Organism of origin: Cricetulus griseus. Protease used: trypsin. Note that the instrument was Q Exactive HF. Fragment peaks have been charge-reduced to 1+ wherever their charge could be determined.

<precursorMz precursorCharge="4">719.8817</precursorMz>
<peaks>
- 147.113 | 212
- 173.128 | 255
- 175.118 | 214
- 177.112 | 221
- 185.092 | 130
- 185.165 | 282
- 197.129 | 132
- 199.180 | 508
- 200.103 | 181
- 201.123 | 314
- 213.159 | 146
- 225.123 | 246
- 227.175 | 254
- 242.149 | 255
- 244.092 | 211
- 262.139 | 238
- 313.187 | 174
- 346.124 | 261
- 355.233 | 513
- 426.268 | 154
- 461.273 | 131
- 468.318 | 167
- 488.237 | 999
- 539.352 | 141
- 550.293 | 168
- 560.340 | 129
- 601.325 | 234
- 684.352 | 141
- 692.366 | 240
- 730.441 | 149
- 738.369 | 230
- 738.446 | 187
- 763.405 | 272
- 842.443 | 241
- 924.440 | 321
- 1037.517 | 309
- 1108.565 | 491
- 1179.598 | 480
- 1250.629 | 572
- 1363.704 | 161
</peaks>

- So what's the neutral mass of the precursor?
  2875.498 Da. Working: subtract the proton mass 1.00728 from the m/z, then multiply by 4.

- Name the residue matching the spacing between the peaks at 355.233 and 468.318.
  The step is 113.085; leucine or isoleucine (L/I) has residue mass 113.084 and matches it.

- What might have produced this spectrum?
  * IIQIAQAMSLTEDVLAAALADHLPEDK, probability 99%

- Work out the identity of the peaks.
    147.113 y1
  173.128 int(SL-CO)
  185.165 int(VL-CO)
  199.180 a2
  200.103 int(AQ)
  201.123 int(SL)
  213.159 int(VL)
  227.175 b2
  242.149 int(IQ)
  262.139 y2
  313.187 int(QIA)
  346.124 int(TED)
  355.233 b3
  426.268 int(IQIA)
  468.318 b4
  488.237 y4
  539.352 b5
  601.325 y5
  738.369 y6
  738.446 b7
  924.440 y8
  1037.517 y9
  1108.565 y10
  1179.598 y11
  1250.629 y12
  1363.704 y13